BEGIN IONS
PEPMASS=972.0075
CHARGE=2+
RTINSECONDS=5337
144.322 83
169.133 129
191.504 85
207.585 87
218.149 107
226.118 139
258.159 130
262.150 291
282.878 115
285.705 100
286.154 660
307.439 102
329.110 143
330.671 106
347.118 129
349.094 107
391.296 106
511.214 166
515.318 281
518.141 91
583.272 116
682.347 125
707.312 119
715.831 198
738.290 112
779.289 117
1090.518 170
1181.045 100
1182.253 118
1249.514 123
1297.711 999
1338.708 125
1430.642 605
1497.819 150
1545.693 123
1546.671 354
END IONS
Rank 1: DSSGVSLPQSLQQTPSIAK
Est. probability: 0.90
Other possibilities: none
Mods: none
Molecular formula: C82H139N23O31
Mass error: -0.1 ppm
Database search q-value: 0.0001
Precursor neutral mass: 1942.000 Da
Assigned peaks:
ion	m/z
y2	218.15
b4-H2O	329.11
b4	347.12
y5	515.32
internal-PQSLQQ	682.35
y12	1297.71
y14	1497.82

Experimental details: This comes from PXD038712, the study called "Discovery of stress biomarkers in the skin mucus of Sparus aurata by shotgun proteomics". The analysed material came from Sparus aurata. Conditions of this sample: material: skin mucus; treatment: hypoxia. The protease here was trypsin. Instrument of acquisition: Q Exactive.